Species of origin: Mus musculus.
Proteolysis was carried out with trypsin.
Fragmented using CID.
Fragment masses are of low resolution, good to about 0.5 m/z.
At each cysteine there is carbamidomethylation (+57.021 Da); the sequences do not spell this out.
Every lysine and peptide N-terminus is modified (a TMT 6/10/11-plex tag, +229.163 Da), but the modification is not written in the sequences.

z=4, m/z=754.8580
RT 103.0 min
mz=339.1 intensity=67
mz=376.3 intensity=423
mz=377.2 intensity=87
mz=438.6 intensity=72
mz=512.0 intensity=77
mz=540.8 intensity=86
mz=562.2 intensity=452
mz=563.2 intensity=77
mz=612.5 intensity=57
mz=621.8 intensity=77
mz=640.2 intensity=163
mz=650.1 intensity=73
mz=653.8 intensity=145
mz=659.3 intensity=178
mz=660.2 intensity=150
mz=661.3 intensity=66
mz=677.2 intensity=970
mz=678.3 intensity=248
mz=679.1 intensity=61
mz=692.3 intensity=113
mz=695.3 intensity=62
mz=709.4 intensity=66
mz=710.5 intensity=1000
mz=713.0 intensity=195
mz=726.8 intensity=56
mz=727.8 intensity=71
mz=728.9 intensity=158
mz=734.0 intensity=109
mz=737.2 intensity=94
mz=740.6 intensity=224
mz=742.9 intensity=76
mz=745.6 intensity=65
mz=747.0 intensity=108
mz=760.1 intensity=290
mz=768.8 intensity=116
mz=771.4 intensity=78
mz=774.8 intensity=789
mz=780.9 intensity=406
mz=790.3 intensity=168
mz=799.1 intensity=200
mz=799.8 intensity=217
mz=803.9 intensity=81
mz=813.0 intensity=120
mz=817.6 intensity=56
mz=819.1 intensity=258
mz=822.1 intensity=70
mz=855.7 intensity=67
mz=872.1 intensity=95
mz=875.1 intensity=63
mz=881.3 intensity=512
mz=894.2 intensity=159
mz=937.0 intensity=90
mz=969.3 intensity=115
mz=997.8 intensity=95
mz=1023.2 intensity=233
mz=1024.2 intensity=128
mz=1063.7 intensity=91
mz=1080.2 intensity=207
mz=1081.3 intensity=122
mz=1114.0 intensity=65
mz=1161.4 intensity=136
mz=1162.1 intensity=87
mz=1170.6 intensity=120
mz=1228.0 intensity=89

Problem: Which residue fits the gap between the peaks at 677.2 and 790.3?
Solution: That is a gap of 113.1, so it matches leucine or isoleucine (L/I) (residue mass 113.1).

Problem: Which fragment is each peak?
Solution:
376.3  y1 +K
562.2  y2 +W
677.2  y3 +D
339.1  y3^2
790.3  y4 +I
692.3  y9^2
799.8  y11^2 +VD
855.7  y12^2 +I
969.3  y14^2 +PE
997.8  y15^2 +G
894.2  b6
1023.2  b7 +E
1080.2  b8 +G
653.8  b10^2 +PE
710.5  b11^2 +I
1114.0  b18^2
1228.0  b20^2 +ID
1161.4  b19-H2O^2
377.2  y1+i
563.2  y2+i
678.3  y3+i
1024.2  b7+i
1081.3  b8+i

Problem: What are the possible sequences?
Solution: ADPFSFEGPEIVDCDGCTIDWK, high

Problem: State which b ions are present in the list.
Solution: b6, b7, b8, b10, b11, b18 and b20.

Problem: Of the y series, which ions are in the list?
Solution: y1, y2, y3, y4, y9, y11, y12, y14 and y15.

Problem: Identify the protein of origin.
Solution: Nucleosome assembly protein 1-like 4 (Nap1l4, Q78ZA7), residues 234 to 255.